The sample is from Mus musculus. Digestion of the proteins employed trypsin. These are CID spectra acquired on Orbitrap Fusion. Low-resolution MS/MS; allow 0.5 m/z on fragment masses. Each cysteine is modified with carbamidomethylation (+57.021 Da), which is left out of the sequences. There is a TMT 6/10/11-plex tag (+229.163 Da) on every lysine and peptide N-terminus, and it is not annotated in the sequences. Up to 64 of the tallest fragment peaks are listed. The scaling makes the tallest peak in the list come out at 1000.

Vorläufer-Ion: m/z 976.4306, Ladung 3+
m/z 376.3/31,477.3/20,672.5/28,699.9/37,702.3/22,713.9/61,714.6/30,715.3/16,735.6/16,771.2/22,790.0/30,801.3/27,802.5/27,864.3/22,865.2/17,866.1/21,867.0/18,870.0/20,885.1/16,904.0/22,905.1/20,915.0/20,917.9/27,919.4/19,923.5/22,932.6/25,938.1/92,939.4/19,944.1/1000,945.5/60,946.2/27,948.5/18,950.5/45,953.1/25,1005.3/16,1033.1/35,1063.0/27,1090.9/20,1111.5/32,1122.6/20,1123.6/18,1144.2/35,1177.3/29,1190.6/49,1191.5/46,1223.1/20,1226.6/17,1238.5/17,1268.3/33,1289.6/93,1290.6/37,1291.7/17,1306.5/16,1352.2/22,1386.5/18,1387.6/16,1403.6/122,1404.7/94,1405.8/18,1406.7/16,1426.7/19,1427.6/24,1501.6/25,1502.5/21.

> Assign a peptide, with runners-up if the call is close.
AELEEMEEVHPS(ph)DEEEEETK (confident)

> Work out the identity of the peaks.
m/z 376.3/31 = y1,477.3/20 = unknown,672.5/28 = b4,699.9/37 = unknown,702.3/22 = y10-H3PO4++,713.9/61 = b10++,714.6/30 = unknown,715.3/16 = unknown,735.6/16 = unknown,771.2/22 = unknown,790.0/30 = unknown,801.3/27 = b5,802.5/27 = unknown,864.3/22 = y5,865.2/17 = unknown,866.1/21 = unknown,867.0/18 = unknown,870.0/20 = unknown,885.1/16 = unknown,904.0/22 = unknown,905.1/20 = unknown,915.0/20 = unknown,917.9/27 = unknown,919.4/19 = unknown,923.5/22 = unknown,932.6/25 = b6,938.1/92 = unknown,939.4/19 = unknown,944.1/1000 = prec-H3PO4+++,945.5/60 = unknown,946.2/27 = unknown,948.5/18 = unknown,950.5/45 = unknown,953.1/25 = unknown,1005.3/16 = unknown,1033.1/35 = unknown,1063.0/27 = unknown,1090.9/20 = unknown,1111.5/32 = unknown,1122.6/20 = unknown,1123.6/18 = unknown,1144.2/35 = y17-H3PO4++,1177.3/29 = b18-H3PO4++,1190.6/49 = b8,1191.5/46 = b8 13C,1223.1/20 = unknown,1226.6/17 = unknown,1238.5/17 = unknown,1268.3/33 = unknown,1289.6/93 = b9,1290.6/37 = b9 13C,1291.7/17 = unknown,1306.5/16 = unknown,1352.2/22 = unknown,1386.5/18 = unknown,1387.6/16 = unknown,1403.6/122 = y10-H3PO4,1404.7/94 = unknown,1405.8/18 = unknown,1406.7/16 = unknown,1426.7/19 = b10,1427.6/24 = unknown,1501.6/25 = y10,1502.5/21 = y10 13C.

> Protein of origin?
Microtubule-associated protein 1A (Map1a, Q9QYR6), residues 656 to 675.